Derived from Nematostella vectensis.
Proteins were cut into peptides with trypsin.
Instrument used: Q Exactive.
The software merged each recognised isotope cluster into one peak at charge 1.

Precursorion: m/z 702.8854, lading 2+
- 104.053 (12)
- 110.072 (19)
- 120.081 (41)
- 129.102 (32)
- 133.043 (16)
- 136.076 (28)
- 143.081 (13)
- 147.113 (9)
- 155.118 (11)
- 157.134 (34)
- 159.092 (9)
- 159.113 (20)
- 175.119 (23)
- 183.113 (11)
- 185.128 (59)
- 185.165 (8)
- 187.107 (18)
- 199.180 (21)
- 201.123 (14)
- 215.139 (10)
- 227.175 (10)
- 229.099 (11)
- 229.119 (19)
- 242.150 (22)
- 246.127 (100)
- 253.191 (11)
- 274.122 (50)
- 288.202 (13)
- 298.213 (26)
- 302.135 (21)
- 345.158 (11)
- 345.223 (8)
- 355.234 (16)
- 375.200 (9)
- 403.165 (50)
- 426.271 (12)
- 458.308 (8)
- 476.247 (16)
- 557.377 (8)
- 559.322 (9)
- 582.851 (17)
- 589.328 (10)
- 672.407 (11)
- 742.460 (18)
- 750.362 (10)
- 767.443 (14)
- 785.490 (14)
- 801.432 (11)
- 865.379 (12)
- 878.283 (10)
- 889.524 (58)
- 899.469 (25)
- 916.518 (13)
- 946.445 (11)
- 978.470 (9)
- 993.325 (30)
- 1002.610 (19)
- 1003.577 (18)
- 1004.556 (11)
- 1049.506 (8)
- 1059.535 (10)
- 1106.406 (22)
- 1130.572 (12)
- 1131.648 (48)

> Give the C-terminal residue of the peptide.
R (arginine).

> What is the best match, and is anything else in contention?
C[Carbamidomethyl]LEIFNAVLGLR [secure]

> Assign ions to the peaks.
y(1) 175.119, y(2) 288.202, y(3) 345.223, y(4) 458.308, y(5) 557.377, y(7) 742.460, y(8) 889.524, y(9) 1002.610, y(10) 1131.648, b(2) 274.122, b(3) 403.165, a(1) 133.043, a(2) 246.127, internal-IFN 375.200, F immonium 120.081

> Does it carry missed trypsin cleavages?
No site was missed.

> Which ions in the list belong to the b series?
b2 and b3.

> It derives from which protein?
Nucleoporin NUP188 (NEMVEDRAFT_v1g242522, A7S363), residues 1033 to 1044.